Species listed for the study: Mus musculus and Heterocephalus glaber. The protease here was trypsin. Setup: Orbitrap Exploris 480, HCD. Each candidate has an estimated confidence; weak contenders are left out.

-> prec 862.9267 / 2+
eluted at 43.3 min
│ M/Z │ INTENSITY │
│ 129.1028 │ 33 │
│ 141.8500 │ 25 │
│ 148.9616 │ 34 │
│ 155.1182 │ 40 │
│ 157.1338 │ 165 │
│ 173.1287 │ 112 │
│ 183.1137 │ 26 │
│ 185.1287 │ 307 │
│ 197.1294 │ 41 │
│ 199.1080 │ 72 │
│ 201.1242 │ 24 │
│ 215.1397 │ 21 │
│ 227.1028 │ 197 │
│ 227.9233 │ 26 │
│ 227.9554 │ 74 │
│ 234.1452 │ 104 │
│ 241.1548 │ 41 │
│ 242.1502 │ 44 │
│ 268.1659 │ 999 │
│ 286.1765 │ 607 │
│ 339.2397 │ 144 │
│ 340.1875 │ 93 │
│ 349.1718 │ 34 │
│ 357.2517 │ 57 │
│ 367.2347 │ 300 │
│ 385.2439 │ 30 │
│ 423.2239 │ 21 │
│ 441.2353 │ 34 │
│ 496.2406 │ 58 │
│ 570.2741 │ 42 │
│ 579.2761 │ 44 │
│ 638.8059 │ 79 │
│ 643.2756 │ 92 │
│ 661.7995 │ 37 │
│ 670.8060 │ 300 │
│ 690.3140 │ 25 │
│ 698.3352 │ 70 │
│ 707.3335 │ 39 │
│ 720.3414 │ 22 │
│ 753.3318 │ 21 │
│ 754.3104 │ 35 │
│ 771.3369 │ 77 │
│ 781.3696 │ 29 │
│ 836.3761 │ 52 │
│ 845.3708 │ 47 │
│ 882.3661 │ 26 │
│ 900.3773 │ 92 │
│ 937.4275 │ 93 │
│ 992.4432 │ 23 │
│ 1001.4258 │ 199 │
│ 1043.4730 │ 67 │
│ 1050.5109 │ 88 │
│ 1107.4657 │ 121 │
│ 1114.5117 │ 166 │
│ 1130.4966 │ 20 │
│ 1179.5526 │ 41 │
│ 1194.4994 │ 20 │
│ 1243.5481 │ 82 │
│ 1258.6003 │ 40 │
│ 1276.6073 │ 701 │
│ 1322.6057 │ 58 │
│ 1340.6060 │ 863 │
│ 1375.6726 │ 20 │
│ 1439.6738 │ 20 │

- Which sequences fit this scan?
  ALTVPELTQ(deam)QM(ox)FDSK
Confidence: 0.98

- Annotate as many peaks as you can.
  - y2, 234.1452
- y3, 349.1718
- y4, 496.2406
- y5, 643.2756
- y6, 771.3369
- y7, 900.3773
- y8, 1001.4258
- y9, 1114.5117
- y10, 1243.5481
- y11, 1340.6060
- y11 2+, 670.8060
- y12, 1439.6738
- y12 2+, 720.3414
- b2, 185.1287
- b3, 286.1765
- b4, 385.2439
- y1-H2O, 129.1028
- y5-CH4SO, 579.2761
- y6-CH4SO, 707.3335
- y6-H2O, 753.3318
- y6-NH3, 754.3104
- y7-CH4SO, 836.3761
- y7-H2O, 882.3661
- y8-CH4SO, 937.4275
- y9-CH4SO, 1050.5109
- y10-CH4SO, 1179.5526
- y11-CH4SO, 1276.6073
- y11-H2O, 1322.6057
- y11-CH4SO 2+, 638.8059
- y11-H2O 2+, 661.7995
- y12-CH4SO, 1375.6726
- b3-H2O, 268.1659
- b4-H2O, 367.2347
- a2, 157.1338
- a4, 357.2517
- int TV-CO, 173.1287
- int TV-H2O, 183.1137
- int VP, 197.1294
- int PE-CO, 199.1080
- int TV, 201.1242
- int LT, 215.1397
- int PE, 227.1028
- int PEL, 340.1875
- int PELT, 441.2353
- int PELTQ(deam), 570.2741
- int PELTQ(deam)Q, 698.3352

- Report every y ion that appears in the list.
  y2, y3, y4, y5, y6, y7, y8, y9, y10, y11 and y12.

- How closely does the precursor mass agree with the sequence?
  The calculated m/z comes out at 862.9242, for an error of +2.9 ppm.